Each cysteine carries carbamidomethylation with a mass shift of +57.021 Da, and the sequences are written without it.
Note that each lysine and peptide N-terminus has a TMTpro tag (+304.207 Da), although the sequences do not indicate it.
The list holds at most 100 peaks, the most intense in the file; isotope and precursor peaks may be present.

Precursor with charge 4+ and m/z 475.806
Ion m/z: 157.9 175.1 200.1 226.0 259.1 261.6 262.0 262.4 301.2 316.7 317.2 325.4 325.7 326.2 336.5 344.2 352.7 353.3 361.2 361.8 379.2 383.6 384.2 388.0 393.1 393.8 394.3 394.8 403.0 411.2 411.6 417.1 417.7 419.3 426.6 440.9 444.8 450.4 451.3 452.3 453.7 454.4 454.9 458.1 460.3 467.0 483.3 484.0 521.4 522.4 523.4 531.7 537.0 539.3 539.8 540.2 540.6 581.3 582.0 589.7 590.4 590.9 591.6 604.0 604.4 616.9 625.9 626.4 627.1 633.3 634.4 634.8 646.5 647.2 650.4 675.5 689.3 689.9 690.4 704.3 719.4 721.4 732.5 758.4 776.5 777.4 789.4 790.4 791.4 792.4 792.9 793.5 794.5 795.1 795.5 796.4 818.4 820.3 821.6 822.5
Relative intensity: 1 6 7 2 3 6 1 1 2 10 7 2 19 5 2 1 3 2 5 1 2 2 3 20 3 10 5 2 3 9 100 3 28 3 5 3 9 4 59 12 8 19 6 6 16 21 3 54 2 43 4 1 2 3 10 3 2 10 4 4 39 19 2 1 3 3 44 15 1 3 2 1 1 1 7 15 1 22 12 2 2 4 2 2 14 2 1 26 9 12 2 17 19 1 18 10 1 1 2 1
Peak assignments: 451.3 y1+ +K; 522.4 y2+ +A; 650.4 y3+ +Q; 325.7 y3++; 721.4 y4+ +A; 361.2 y4++; 411.6 y5++ +T; 539.8 b4++; 590.4 b5++ +T; 625.9 b6++ +A; 689.9 b7++ +Q; 581.3 b5-H2O++; 452.3 y1+ isotope; 523.4 y2+ isotope
Candidate: KLDLTAQAK [firm, 99%]
Modifications: only the fixed ones; Elemental formula: C67[13C]21H153N15[15N]6O23; Matched intensity: 41%; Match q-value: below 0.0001; Organism: Streptomyces formicae; Observed mass: 1899.195 Da; Order taken from the database: K1-L4

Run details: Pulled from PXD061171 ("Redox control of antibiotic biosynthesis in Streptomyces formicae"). This one is from Streptomyces formicae. The protease here was trypsin. The instrument in this experiment was Orbitrap Eclipse; ions were fragmented by CID. Low-resolution MS/MS; allow 0.5 m/z on fragment masses.